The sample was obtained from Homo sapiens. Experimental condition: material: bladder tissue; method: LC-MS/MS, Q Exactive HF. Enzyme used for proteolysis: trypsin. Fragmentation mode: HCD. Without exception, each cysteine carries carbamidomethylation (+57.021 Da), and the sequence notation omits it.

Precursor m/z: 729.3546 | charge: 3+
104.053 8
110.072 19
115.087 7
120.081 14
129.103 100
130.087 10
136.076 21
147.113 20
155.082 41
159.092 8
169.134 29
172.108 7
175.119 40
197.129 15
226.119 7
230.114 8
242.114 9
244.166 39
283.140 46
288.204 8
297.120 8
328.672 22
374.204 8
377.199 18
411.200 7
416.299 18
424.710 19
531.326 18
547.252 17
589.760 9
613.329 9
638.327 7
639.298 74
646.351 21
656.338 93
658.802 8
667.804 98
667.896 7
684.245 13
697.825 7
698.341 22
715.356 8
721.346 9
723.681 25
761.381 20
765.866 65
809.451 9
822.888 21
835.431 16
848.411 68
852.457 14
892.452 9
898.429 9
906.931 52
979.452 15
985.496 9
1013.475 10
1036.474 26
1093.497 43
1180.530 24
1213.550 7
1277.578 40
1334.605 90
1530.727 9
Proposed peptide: [+43.0058]-KTTPANPVGPSGGMSDDDKIR 99%
Formula: C89H148N28O34S
Mass error: -0.6 ppm
Cleavages seen: 18 of 20
Protein match: Conserved oligomeric Golgi complex subunit 2 (COG2, Q14746)
Species: Homo sapiens
Order taken from the database: P4-A5
Annotated peaks: y13++ at 667.80; b6 at 656.34; y13 at 1334.61; y12++ at 639.30; y7 at 848.41; y15++ at 765.87; y18++ at 906.93; internal PAN at 283.14; y10 at 1093.50; internal GP at 155.08; y12 at 1277.58; y1 at 175.12; internal PV-CO at 169.13; y9 at 1036.47; precursor-NH3+++ at 723.68; y11 at 1180.53; b6++ at 328.67; y5 at 646.35; y16++ at 822.89; y6 at 761.38; y7++ at 424.71; b7++ at 377.20; y3 at 416.30; y4 at 531.33; y10++ at 547.25; b8-NH3 at 835.43; internal PV at 197.13; y8 at 979.45; b8 at 852.46; y15 at 1530.73; b9-NH3 at 892.45; internal GPS at 242.11; y2 at 288.20; immonium M at 104.05; b3 at 374.20; y13-H2O++ at 658.80; b6-H2O at 638.33; b1 at 172.11